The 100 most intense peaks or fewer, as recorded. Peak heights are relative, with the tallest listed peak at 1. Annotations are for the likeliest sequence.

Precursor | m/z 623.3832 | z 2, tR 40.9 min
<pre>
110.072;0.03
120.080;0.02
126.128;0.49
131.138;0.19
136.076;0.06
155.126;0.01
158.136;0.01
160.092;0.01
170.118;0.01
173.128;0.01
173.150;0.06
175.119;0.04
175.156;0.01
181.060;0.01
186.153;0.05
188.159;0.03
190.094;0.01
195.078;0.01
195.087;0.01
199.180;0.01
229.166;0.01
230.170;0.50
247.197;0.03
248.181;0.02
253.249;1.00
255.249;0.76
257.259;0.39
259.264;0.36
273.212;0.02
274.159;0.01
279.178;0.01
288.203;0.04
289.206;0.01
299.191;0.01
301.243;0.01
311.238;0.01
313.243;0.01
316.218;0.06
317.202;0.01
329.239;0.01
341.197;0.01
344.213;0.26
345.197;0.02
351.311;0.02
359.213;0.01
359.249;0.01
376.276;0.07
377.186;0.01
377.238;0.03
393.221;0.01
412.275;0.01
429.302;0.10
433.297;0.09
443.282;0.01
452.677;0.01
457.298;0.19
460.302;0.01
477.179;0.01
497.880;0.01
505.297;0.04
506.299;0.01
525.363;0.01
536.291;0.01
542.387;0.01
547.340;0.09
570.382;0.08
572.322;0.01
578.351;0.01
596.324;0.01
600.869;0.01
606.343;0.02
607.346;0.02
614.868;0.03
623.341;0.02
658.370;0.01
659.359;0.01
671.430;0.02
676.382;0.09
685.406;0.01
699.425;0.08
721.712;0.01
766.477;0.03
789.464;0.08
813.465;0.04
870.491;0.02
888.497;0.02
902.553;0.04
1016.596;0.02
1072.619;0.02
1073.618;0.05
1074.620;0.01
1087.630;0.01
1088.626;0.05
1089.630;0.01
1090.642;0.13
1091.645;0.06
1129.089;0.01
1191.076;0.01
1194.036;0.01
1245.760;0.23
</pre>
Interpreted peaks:
| m/z | ion |
|---|---|
| 126.128 | reporter ion |
| 131.138 | reporter ion |
| 230.170 | tag ion |
| 316.218 | a1 |
| 344.213 | b1 |
| 359.249 | y1-NH3 |
| 376.276 | y1 |
| 429.302 | a2 |
| 433.297 | y2 |
| 457.298 | b2 |
| 542.387 | a3 |
| 547.340 | y3 |
| 570.382 | b3 |
| 614.868 | precursor-NH3 2+ |
| 658.370 | y4-H2O |
| 659.359 | y4-NH3 |
| 671.430 | a4 |
| 676.382 | y4 |
| 699.425 | b4 |
| 789.464 | y5 |
| 813.465 | b5 |
| 870.491 | b6 |
| 902.553 | y6 |
| 1245.760 | precursor |
Candidates:
  [+229.1629]-NLLENGK[+229.1629] (99%)
Modifications: a TMT 6/10/11-plex tag on the N-terminus and a TMT 6/10/11-plex tag on K7 | Calculated monoisotopic mass: 1244.7494 Da | Bonds covered: 6 of 6 | Observed mass: 1244.752 Da | Order not fixed by the main ion series: none

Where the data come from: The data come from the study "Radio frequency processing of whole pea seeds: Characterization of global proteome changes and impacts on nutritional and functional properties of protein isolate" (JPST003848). Species of origin: Lathyrus oleraceus subsp. oleraceus. Yellow pea seeds were treated with radio frequency processing and the protein isolate was analysed by TMT-labelled global proteomics. Runs are fractions of two TMT plexes; the mixed conditions are labelled within each run. The sample: material: seed protein isolate. Enzyme: trypsin. Note that the instrument was Q Exactive.